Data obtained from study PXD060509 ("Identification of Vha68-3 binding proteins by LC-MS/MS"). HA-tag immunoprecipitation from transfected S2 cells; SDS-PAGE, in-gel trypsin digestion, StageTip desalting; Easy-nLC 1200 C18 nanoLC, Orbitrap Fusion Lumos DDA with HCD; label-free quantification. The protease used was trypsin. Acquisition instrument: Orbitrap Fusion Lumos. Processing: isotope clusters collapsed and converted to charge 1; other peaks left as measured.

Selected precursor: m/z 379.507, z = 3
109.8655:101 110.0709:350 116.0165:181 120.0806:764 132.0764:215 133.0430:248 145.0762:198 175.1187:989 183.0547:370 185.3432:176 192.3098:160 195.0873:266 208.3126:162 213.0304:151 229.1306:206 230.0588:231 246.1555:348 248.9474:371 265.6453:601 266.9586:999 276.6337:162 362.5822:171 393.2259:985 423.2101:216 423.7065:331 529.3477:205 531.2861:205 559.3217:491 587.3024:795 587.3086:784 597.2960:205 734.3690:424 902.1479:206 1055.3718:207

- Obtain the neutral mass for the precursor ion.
  That works out to 1135.499 Da: (m/z − 1.00728) × 3.

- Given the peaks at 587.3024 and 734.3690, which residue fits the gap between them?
  The observed gap, 147.0666, agrees with the residue mass of phenylalanine (F), 147.0684.

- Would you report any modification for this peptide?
  Yes, list carbamidomethylation on C1.

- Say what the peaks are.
  y1: 175.1187
y2: 246.1555
y3: 393.2259
y4++: 265.6453
y5: 587.3024
y6: 734.3690
y2-NH3: 229.1306
y7-NH3++: 423.2101
a1: 133.0430
internal-GH: 195.0873
imm H: 110.0709
imm F: 120.0806

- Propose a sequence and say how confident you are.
  C[+57.0215]NQFGHFAR, probability 0.99

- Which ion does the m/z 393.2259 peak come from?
  The ion at m/z 393.2259 is y3, corresponding to the last 3 residues (FAR), charge 1+.

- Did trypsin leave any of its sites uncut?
  Count: 0.

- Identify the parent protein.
  CCHC-type zinc finger nucleic acid binding protein (CNBP, Q8T8R1), residues 60 to 68.

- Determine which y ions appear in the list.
  y1, y2, y3, y4, y5 and y6.